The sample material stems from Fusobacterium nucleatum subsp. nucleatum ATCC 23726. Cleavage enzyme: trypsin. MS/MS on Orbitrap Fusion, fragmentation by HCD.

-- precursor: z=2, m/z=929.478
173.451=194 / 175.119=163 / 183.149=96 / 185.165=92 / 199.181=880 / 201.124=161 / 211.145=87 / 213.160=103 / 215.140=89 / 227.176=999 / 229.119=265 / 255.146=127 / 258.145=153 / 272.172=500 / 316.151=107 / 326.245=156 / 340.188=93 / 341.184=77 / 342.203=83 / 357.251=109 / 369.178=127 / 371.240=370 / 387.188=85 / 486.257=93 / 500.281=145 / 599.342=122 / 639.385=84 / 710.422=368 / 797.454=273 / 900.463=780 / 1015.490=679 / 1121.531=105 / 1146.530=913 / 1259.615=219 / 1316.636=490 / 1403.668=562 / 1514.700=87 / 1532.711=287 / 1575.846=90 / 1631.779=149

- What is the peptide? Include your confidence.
  LIVESGLMDCSPIEVPR - 99%

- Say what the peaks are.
  175.119  y_1+
272.172  y_2+
371.240  y_3+
500.281  y_4+
710.422  y_6+
797.454  y_7+
900.463  y_8+
1015.490  y_9+
1146.530  y_10+
1259.615  y_11+
1316.636  y_12+
1403.668  y_13+
1532.711  y_14+
1631.779  y_15+
227.176  b_2+
326.245  b_3+
599.342  b_6+
255.146  y_2-NH3+
1514.700  y_14-H2O+
199.181  a_2+
183.149  internal-PI-CO
185.165  internal-IV-CO
201.124  internal-VE-CO
211.145  internal-PI
213.160  internal-IV
229.119  internal-VE
258.145  internal-SGL
316.151  internal-VES
340.188  internal-PIE
342.203  internal-IVE
387.188  internal-ESGL

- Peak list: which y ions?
  y1, y2, y3, y4, y6, y7, y8, y9, y10, y11, y12, y13, y14 and y15.